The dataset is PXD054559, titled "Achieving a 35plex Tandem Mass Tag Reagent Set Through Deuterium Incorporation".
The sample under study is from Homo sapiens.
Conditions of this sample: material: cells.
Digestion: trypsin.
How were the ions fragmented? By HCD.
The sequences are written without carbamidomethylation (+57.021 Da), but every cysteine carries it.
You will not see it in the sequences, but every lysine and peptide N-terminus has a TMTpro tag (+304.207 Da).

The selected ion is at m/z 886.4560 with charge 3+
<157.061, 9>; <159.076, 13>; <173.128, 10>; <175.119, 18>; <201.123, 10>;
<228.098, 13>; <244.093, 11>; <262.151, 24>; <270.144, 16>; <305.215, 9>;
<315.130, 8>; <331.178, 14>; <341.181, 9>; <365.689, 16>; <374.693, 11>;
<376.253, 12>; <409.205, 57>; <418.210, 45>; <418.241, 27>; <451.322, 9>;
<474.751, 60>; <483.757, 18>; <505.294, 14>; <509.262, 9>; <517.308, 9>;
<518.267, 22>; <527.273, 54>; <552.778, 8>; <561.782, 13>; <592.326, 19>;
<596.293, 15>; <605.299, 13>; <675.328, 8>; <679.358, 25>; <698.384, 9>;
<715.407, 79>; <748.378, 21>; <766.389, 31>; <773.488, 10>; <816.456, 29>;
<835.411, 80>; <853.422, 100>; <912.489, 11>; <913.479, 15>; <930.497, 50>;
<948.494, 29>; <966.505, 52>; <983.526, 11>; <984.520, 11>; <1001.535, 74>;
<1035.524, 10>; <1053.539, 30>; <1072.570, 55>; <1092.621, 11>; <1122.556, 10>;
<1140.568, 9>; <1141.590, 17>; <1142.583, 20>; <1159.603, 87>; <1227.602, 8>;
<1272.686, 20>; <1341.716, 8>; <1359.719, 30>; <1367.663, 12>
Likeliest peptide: AESSSSISSSASLSAANTPTVGVSR [0.99]
Molecular formula: C102[13C]7H186N30[15N]2O44
Precursor error: -0.5 ppm
Share of listed intensity explained: 71%
Cleavages seen: 22 of 24
Observed mass: 2656.346 Da
Fragment ions: {"b6": 853.42, "y12": 1159.60, "b6-H2O": 835.41, "y7": 715.41, "y10": 1001.54, "y11": 1072.57, "b7": 966.51, "y9": 930.50, "b5": 766.39, "b8": 1053.54, "y14": 1359.72, "b7-H2O": 948.49, "y8": 816.46, "y4": 418.24, "b4": 679.36, "y2": 262.15, "b5-H2O": 748.38, "y13": 1272.69, "y12-NH3": 1142.58, "b3": 592.33, "y1": 175.12, "y12-H2O": 1141.59, "y9-NH3": 913.48, "b2": 505.29, "int SA": 159.08, "b12-H2O": 1367.66, "b1": 376.25, "y9-H2O": 912.49, "y10-H2O isotope": 984.52, "y10-H2O": 983.53, "int SI-CO": 173.13, "b9-H2O": 1122.56, "int SI": 201.12, "b8-H2O": 1035.52, "whole tag": 305.22, "y7-NH3": 698.38, "y5": 517.31, "b9": 1140.57, "y14-H2O": 1341.72, "b10": 1227.60}